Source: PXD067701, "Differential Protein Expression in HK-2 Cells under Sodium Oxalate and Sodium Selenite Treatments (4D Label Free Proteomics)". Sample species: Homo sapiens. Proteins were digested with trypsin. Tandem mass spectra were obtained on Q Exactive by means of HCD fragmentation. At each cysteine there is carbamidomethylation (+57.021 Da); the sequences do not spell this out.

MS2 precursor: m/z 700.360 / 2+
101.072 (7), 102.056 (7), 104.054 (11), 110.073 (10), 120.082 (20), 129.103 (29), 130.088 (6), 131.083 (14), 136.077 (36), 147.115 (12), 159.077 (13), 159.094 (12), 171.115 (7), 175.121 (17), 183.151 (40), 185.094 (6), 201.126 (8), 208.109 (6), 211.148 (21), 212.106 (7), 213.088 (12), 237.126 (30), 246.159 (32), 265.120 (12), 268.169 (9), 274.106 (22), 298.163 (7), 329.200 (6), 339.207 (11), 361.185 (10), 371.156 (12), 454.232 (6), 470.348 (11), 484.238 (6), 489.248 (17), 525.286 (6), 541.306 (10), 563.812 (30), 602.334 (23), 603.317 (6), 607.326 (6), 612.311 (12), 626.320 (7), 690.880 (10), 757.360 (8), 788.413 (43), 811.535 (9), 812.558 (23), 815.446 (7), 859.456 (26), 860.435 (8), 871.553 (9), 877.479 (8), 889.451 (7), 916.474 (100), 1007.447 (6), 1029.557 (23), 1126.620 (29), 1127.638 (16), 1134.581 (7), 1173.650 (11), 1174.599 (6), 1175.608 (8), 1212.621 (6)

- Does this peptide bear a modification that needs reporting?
  No reportable modification.

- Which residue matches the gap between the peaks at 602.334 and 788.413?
  The residue mass of tryptophan (W) is 186.079, which matches the gap of 186.079.

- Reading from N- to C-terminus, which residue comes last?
  Arginine (R).

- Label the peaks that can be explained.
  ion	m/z
y1 +R	175.121
y2 +A	246.159
y3 +D	361.185
y4 +Q	489.248
y5 +L	602.334
y6 +W	788.413
y7 +A	859.456
y8 +G	916.474
y9 +L	1029.557
y10 +P	1126.620
y10++	563.812
b2 +SA	159.077
b3 +D	274.106
b4 +P	371.156
b5 +L	484.238
b7 +GA	612.311
a2	131.083
internal-LG	171.115
internal-PL-CO	183.151
internal-DP-CO	185.094
internal-PL	211.148
internal-DP	213.088
internal-PLG	268.169
internal-PLGA	339.207
internal-PLGAW	525.286
Imm-Q	101.072
Imm-W	159.094

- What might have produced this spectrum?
  SADPLGAWLQDAR (99%)

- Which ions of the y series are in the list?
  y1, y2, y3, y4, y5, y6, y7, y8, y9 and y10.

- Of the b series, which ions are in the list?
  b2, b3, b4, b5 and b7.

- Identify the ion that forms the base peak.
  The ion y8 gives the peak at m/z 916.474; it corresponds to the last 8 residues (GAWLQDAR), charge 1+.